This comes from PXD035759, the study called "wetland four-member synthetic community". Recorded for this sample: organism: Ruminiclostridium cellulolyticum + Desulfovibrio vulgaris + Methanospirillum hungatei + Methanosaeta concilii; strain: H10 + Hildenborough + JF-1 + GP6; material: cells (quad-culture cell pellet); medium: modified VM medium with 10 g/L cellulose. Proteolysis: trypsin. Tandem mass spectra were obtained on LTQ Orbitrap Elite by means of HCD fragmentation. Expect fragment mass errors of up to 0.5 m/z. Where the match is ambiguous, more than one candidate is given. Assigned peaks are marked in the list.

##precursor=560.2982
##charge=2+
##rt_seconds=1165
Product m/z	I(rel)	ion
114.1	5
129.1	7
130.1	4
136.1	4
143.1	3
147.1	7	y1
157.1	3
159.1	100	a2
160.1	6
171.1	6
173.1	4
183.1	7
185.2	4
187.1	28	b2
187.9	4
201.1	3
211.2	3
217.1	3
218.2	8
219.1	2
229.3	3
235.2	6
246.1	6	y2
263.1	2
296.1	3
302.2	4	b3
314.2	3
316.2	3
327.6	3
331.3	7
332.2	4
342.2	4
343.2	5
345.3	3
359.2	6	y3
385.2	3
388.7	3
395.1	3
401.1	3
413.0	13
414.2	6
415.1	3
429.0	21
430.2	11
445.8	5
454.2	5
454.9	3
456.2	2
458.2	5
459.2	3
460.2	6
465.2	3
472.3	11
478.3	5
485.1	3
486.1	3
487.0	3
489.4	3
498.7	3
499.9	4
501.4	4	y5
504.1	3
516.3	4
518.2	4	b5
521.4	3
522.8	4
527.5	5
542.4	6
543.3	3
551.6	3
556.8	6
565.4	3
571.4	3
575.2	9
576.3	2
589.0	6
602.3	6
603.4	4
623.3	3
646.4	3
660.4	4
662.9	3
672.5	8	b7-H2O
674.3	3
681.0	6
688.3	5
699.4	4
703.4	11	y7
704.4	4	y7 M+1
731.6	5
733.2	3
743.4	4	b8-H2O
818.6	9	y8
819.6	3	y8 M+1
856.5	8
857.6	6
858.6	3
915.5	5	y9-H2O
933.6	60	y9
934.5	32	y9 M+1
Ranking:
- SVDDTTAAIVK (near certain)
PTMs: none
Precursor error: -0.1 ppm
Cleavages seen: 8 of 10
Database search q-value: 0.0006
From protein: cellulase (Ccel_0286, B8I593)
Neutral mass: 1118.582 Da
Order not fixed by the main ion series: S1-V2